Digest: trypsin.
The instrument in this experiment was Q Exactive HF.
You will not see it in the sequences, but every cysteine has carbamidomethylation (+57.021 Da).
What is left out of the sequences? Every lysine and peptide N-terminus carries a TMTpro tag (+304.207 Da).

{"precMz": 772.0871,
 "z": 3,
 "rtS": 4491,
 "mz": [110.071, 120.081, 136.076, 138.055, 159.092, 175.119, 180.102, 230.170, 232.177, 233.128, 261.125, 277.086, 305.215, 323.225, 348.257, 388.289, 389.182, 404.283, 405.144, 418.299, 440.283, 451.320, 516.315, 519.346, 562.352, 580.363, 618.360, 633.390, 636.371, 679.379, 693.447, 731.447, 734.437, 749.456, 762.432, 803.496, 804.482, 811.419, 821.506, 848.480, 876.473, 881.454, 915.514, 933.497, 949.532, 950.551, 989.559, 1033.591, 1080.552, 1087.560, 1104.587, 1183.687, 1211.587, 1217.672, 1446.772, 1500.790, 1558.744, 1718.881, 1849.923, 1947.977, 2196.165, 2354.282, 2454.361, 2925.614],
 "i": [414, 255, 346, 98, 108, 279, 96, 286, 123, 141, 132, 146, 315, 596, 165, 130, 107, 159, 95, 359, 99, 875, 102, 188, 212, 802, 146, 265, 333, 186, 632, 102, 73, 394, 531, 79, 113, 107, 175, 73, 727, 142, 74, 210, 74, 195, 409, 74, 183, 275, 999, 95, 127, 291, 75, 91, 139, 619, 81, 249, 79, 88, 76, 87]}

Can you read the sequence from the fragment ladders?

The uncharged mass of the precursor at m/z 772.0871 (3+) is 2313.239 Da.

Take water plus a proton (19.018) as the start and read the y series from the C-terminus:
y1 451.320: +432.302 = K(+304.21)
y2 580.363: +129.043 = E
y3 693.447: +113.084 = L/I
y4 821.506: +128.059 = Q
y5 950.551: +129.045 = E
MH+ - last y ion: 1363.70 = a stretch that the mass alone does not identify

b ions: N-terminus first, starting mass one proton (1.007):
b1 418.299: +417.292 = L/I with the terminal +304.21
b2 519.346: +101.047 = T
b3 633.390: +114.044 = N
b4 762.432: +129.042 = E
b5 876.473: +114.041 = N
b6 989.559: +113.086 = L/I
b7 1104.587: +115.028 = D
b8 1217.672: +113.085 = L/I

Joining the ladders at b 1217.672 and y 950.551: 147.03 = M(+15.99)

Peptide matched to the spectrum: LTNENLDLM(+15.99)EQLEK, computed mass 2313.238 Da. The mass differences alone cannot distinguish L from I.

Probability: 99%
Annotated peaks: 451.32 is y1 | 580.36 is y2 | 693.45 is y3 | 821.51 is y4 | 950.55 is y5 | 418.30 is b1 | 519.35 is b2 | 633.39 is b3 | 762.43 is b4 | 876.47 is b5 | 989.56 is b6 | 1104.59 is b7 | 1217.67 is b8 | 562.35 is y2-18 | 803.50 is y4-18 | 804.48 is y4-17 | 1033.59 is y6-64 | 1080.55 is y6-17 | 1087.56 is b7-17 | 734.44 is a4 | 848.48 is a5 | 261.13 is internal LM(+15.99) | 277.09 is internal M(+15.99)E | 405.14 is internal M(+15.99)EQ | 305.22 is intact tag